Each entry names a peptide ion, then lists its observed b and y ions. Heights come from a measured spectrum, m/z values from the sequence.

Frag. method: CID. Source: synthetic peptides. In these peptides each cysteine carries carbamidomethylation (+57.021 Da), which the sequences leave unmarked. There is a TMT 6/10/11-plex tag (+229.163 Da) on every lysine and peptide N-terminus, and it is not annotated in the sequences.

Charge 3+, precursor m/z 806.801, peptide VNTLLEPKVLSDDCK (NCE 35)
* (329.239 9) = b1
* (376.276 5) = y1
* (443.282 6) = b2
* (536.306 57) = y2
* (544.329 10) = b3
* (651.333 35) = y3
* (657.413 18) = b4
* (677.429 21) = b8 2+
* (711.905 2) = y8 2+
* (726.963 33) = b9 2+
* (760.431 100) = y9 2+
* (766.360 9) = y4
* (770.497 31) = b5
* (783.505 30) = b10 2+
* (824.953 7) = y10 2+
* (827.021 5) = b11 2+
* (853.392 20) = y5
* (881.495 21) = y11 2+
* (884.535 34) = b12 2+
* (899.540 59) = b6
* (938.037 11) = y12 2+
* (942.048 37) = b13 2+
* (966.476 19) = y6
* (988.561 10) = y13 2+
* (1022.063 5) = b14 2+
* (1045.582 39) = y14 2+
* (1065.545 9) = y7
* (1519.855 7) = y9
* (1648.898 1) = y10
* (1883.089 1) = b13

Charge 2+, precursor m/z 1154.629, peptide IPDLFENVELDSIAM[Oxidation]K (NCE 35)
* (343.254 18) = b1
* (376.276 12) = y1
* (523.311 6) = y2
* (555.334 65) = b3
* (594.348 18) = y3
* (668.418 12) = b4
* (794.464 59) = y5
* (815.486 24) = b5
* (909.491 18) = y6
* (944.529 29) = b6
* (983.506 35) = y15 2+
* (1022.575 29) = y7
* (1058.572 24) = b7
* (1250.686 12) = y9
* (1286.683 24) = b9
* (1364.729 18) = y10
* (1399.767 18) = b10
* (1493.772 18) = y11
* (1514.794 100) = b11
* (1601.826 12) = b12
* (1640.840 18) = y12
* (1714.910 18) = b13
* (1753.924 59) = y13
* (1785.947 12) = b14
* (1932.983 6) = b15
* (1966.004 94) = y15

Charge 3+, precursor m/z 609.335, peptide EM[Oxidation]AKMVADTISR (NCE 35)
* (476.283 83) = y4
* (582.830 17) = b6 2+
* (675.862 100) = b8 2+
* (726.386 17) = b9 2+
* (826.444 17) = b11 2+

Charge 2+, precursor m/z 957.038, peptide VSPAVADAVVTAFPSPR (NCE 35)
* (329.239 24) = b1
* (416.271 31) = b2
* (456.257 12) = y4
* (513.323 1) = b3
* (584.361 25) = b4
* (603.325 9) = y5
* (674.362 9) = y6
* (683.429 26) = b5
* (754.466 10) = b6
* (775.410 19) = y7
* (792.923 5) = y16 2+
* (869.493 71) = b7
* (874.478 19) = y8
* (940.530 13) = b8
* (973.547 10) = y9
* (1039.599 19) = b9
* (1044.584 100) = y10
* (1138.667 15) = b10
* (1159.611 22) = y11
* (1230.648 44) = y12
* (1239.715 5) = b11
* (1310.752 6) = b12
* (1329.716 13) = y13
* (1400.753 9) = y14
* (1457.820 13) = b13
* (1497.806 73) = y15
* (1554.873 3) = b14
* (1584.838 56) = y16
* (1641.905 2) = b15
* (1738.958 2) = b16

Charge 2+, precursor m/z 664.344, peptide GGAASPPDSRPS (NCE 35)
* (203.103 6) = y2
* (359.204 2) = y3
* (415.250 2) = b3
* (446.236 85) = y4
* (486.287 3) = b4
* (521.252 1) = y11 2+
* (561.263 1) = y5
* (563.296 21) = b10 2+
* (573.319 10) = b5
* (611.823 8) = b11 2+
* (670.372 5) = b6
* (755.368 5) = y7
* (842.400 2) = y8
* (882.452 100) = b8
* (913.437 1) = y9
* (969.484 2) = b9
* (1125.585 12) = b10

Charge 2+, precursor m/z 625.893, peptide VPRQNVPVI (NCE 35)
* (231.170 6) = y2
* (328.223 18) = y3
* (329.239 51) = b1
* (355.729 3) = b4 2+
* (412.751 24) = b5 2+
* (427.292 2) = y4
* (461.777 10) = y8 2+
* (462.285 34) = b6 2+
* (510.811 64) = b7 2+
* (560.345 100) = b8 2+
* (582.393 5) = b3
* (710.451 1) = b4
* (824.494 8) = b5
* (825.494 3) = y7
* (922.547 96) = y8
* (923.562 90) = b6
* (1020.615 7) = b7
* (1119.684 3) = b8

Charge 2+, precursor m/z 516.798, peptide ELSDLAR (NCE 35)
* (175.119 12) = y1
* (359.240 77) = y3
* (472.297 4) = b2
* (559.329 2) = b3
* (561.299 3) = y5
* (674.383 100) = y6
* (787.440 15) = b5
* (858.477 18) = b6

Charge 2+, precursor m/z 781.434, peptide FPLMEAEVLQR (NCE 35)
* (303.178 1) = y2
* (377.239 50) = b1
* (416.262 2) = y3
* (474.291 2) = b2
* (515.330 19) = y4
* (544.792 1) = y9 2+
* (587.375 6) = b3
* (593.318 3) = y10 2+
* (644.373 2) = y5
* (715.410 18) = y6
* (718.416 8) = b4
* (844.452 6) = y7
* (847.459 15) = b5
* (918.496 4) = b6
* (975.493 7) = y8
* (1047.538 21) = b7
* (1088.577 3) = y9
* (1146.607 10) = b8
* (1185.630 100) = y10
* (1259.691 6) = b9
* (1387.749 5) = b10

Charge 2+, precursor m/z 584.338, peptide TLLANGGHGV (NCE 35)
* (312.167 9) = y3
* (331.218 3) = b1
* (369.188 2) = y4
* (419.233 3) = y9 2+
* (426.210 5) = y5
* (444.302 4) = b2
* (497.288 100) = b8 2+
* (525.798 91) = b9 2+
* (540.253 6) = y6
* (557.386 11) = b3
* (611.290 4) = y7
* (628.423 8) = b4
* (724.374 2) = y8
* (742.466 9) = b5
* (799.488 9) = b6
* (837.458 2) = y9
* (856.509 39) = b7
* (993.568 1) = b8

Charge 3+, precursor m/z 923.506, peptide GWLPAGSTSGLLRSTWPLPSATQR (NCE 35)
* (287.192 6) = b1
* (473.271 40) = b2
* (475.262 1) = y4
* (586.355 49) = b3
* (659.347 16) = y6
* (700.376 3) = y12 2+
* (754.445 9) = b5
* (756.918 2) = y13 2+
* (763.438 11) = b13 2+
* (772.431 3) = y7
* (806.954 5) = b14 2+
* (811.466 7) = b6
* (813.460 2) = y14 2+
* (841.970 4) = y15 2+
* (857.478 14) = b15 2+
* (869.484 40) = y8
* (885.487 3) = y16 2+
* (898.498 6) = b7
* (936.010 7) = y17 2+
* (950.518 24) = b16 2+
* (979.526 4) = y18 2+
* (999.044 5) = b17 2+
* (999.546 7) = b8
* (1008.037 9) = y19 2+
* (1043.556 7) = y20 2+
* (1055.563 54) = y9
* (1086.578 3) = b9
* (1092.082 100) = y21 2+
* (1104.112 1) = b19 2+
* (1143.600 5) = b10
* (1147.628 9) = b20 2+
* (1148.624 48) = y22 2+
* (1156.611 8) = y10
* (1183.147 5) = b21 2+
* (1233.671 9) = b22 2+
* (1241.664 21) = y23 2+
* (1243.643 17) = y11
* (1256.684 6) = b11
* (1297.700 25) = b23 2+
* (1369.768 2) = b12
* (1525.869 1) = b13
* (1900.028 1) = b16

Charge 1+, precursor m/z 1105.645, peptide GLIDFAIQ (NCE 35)
* (400.276 7) = b2
* (513.360 12) = b3
* (628.387 75) = b4
* (775.455 37) = b5
* (846.492 90) = b6
* (959.576 100) = b7

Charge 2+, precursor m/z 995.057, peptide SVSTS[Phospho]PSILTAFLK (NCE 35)
* (317.202 3) = b1
* (376.276 15) = y1
* (416.271 9) = b2
* (489.360 9) = y2
* (503.303 7) = b3
* (561.360 1) = y8 2+
* (604.350 6) = b4
* (636.428 12) = y3
* (693.386 1) = y10 2+
* (707.465 11) = y4
* (743.910 2) = y11 2+
* (771.349 2) = b5
* (787.426 2) = y12 2+
* (808.513 14) = y5
* (836.960 3) = y13 2+
* (868.401 5) = b6
* (921.597 26) = y6
* (955.434 54) = b7
* (1034.681 7) = y7
* (1068.518 3) = b8
* (1121.713 3) = y8
* (1181.602 4) = b9
* (1218.766 100) = y9
* (1353.686 1) = b11
* (1385.764 2) = y10
* (1486.812 2) = y11
* (1500.755 3) = b12
* (1573.844 3) = y12
* (1613.839 4) = b13
* (1672.912 2) = y13

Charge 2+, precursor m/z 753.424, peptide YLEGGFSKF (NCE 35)
* (393.234 54) = b1
* (506.318 38) = b2
* (523.344 16) = y2
* (557.311 1) = y8 2+
* (610.376 25) = y3
* (635.360 78) = b3
* (670.884 59) = b8 2+
* (692.382 19) = b4
* (757.445 5) = y4
* (814.466 17) = y5
* (871.488 100) = y6
* (896.472 17) = b6
* (983.504 15) = b7
* (1000.530 63) = y7
* (1113.614 57) = y8